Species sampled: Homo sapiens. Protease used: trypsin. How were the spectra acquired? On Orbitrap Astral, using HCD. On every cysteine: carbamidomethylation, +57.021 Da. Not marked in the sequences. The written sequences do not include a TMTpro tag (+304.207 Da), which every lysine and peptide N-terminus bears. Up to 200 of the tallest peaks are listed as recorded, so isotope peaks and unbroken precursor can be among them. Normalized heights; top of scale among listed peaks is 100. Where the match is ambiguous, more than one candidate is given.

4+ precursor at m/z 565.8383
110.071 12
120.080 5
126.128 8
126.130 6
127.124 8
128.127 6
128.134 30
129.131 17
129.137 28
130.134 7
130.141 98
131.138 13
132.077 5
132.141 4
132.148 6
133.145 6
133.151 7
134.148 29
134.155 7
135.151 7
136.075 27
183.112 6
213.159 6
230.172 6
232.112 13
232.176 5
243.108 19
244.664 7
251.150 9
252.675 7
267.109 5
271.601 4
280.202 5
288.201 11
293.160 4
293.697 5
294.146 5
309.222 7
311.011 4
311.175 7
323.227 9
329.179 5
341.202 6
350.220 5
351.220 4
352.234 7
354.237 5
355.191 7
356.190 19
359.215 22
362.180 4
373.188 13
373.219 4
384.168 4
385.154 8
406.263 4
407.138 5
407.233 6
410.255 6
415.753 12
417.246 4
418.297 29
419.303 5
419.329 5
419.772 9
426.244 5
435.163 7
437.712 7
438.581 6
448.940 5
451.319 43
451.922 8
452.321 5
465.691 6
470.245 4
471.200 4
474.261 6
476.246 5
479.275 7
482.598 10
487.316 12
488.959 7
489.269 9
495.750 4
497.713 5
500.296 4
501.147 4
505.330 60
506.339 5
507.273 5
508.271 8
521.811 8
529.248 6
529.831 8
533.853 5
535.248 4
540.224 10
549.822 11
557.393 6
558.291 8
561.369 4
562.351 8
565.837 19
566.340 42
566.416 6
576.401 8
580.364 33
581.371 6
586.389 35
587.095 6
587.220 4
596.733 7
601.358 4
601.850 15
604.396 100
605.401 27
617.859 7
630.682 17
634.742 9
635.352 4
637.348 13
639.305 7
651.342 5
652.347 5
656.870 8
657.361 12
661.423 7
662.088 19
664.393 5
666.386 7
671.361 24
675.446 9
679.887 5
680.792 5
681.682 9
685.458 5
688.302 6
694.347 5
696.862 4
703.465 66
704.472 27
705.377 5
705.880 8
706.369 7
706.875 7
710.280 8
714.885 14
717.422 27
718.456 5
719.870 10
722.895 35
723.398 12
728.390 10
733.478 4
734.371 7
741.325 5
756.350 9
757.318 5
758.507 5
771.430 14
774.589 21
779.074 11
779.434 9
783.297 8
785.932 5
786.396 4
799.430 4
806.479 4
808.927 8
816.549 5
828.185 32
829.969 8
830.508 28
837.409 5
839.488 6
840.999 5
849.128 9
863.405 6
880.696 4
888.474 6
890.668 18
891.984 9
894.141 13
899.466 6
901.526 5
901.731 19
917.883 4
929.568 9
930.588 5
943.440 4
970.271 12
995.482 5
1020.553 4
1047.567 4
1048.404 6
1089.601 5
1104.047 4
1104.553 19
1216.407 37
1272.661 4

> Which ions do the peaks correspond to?
110.071 imm. H; 126.128 tag reporter; 126.130 tag reporter; 127.124 tag reporter; 128.127 tag reporter; 128.134 tag reporter; 129.131 tag reporter; 129.137 tag reporter; 130.134 tag reporter; 130.141 tag reporter; 131.138 tag reporter; 132.141 tag reporter; 132.148 tag reporter; 133.145 tag reporter; 133.151 tag reporter; 134.148 tag reporter; 134.155 tag reporter; 135.151 tag reporter; 213.159 internal VL; 243.108 internal NQ; 251.150 internal LH; 267.109 internal HE; 350.220 internal VLH; 356.190 internal LNQ; 359.215 y3(2+); 373.188 internal LCV; 415.753 y4(2+); 418.297 b1; 419.303 b1 iso1; 451.319 y1; 452.321 y1 iso1; 487.316 b2-18; 505.330 b2; 506.339 b2 iso1; 562.351 y2-18; 565.837 p(4+); 576.401 a3; 580.364 y2; 581.371 y2 iso1; 586.389 b3-18; 601.850 y7(2+); 604.396 b3; 605.401 b3 iso1; 656.870 y8-18(2+); 657.361 y8-17(2+); 685.458 b4-18; 703.465 b4; 704.472 b4 iso1; 717.422 y3; 722.895 y9(2+); 723.398 y9(2+) iso1; 779.434 y10(2+); 816.549 b5; 830.508 y4; 840.999 b12(2+); 929.568 y5; 930.588 b6; 1089.601 y6

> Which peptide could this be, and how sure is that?
LSVVLNQLCVLHEK
Confidence in the match: 99%
Could also be: -